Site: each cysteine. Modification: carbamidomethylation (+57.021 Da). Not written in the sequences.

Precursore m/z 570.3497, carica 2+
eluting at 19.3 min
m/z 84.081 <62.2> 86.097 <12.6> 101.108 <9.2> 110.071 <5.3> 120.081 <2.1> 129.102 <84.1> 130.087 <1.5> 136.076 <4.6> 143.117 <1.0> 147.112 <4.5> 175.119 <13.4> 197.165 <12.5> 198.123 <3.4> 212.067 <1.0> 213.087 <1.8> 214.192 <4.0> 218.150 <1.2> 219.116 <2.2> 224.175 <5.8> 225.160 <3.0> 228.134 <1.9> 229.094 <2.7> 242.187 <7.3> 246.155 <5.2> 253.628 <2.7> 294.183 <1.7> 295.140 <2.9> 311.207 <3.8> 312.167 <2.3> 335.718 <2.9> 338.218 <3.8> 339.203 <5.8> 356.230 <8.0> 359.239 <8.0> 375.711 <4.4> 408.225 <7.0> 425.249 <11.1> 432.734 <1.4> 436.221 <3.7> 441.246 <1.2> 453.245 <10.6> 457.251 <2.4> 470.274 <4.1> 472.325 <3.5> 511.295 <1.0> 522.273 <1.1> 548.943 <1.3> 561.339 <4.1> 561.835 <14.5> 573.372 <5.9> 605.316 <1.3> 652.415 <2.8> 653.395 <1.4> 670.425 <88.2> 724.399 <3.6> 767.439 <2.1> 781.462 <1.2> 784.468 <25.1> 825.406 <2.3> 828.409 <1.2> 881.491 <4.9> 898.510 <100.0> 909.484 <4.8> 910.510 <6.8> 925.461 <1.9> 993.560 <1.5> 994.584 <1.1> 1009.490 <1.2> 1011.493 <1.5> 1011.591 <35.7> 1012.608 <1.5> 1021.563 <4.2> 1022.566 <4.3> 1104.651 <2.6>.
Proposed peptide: KINNPTILAR
How sure: 99%
Theoretical neutral mass: 1138.6822 Da
Mass error: +2.3 ppm
Share of listed intensity explained: 69%
Bonds covered: 9 of 9
Order taken from the database: none
Assignments: y1+ = 175.119 | y2+ = 246.155 | y3+ = 359.239 | y4+ = 472.325 | y5+ = 573.372 | y6+ = 670.425 | y6++ = 335.718 | y7+ = 784.468 | y8+ = 898.510 | y9+ = 1011.591 | b2+ = 242.187 | b3+ = 356.230 | b4+ = 470.274 | b7+ = 781.462 | y6-H2O+ = 652.415 | y6-NH3+ = 653.395 | y7-NH3+ = 767.439 | y8-NH3+ = 881.491 | y8-NH3++ = 441.246 | b2-H2O+ = 224.175 | b2-NH3+ = 225.160 | b3-H2O+ = 338.218 | b3-NH3+ = 339.203 | b4-NH3+ = 453.245 | a1+ = 101.108 | a2+ = 214.192 | precursor-H2O++ = 561.339 | precursor-NH3++ = 561.835 | internal IN = 228.134 | internal NN = 229.094 | Imm-K-NH3 = 84.081 | Imm-L/I = 86.097

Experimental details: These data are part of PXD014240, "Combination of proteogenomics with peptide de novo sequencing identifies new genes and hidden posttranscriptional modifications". The sample was sourced from Sordaria macrospora. Sample details: strain: R19027 (wild type); genotype: wild type; genome: PRJNA391581; material: mycelium; time: 7 days; medium: BMM liquid medium; method: trypsin digestion, pH 8. The protease here was trypsin.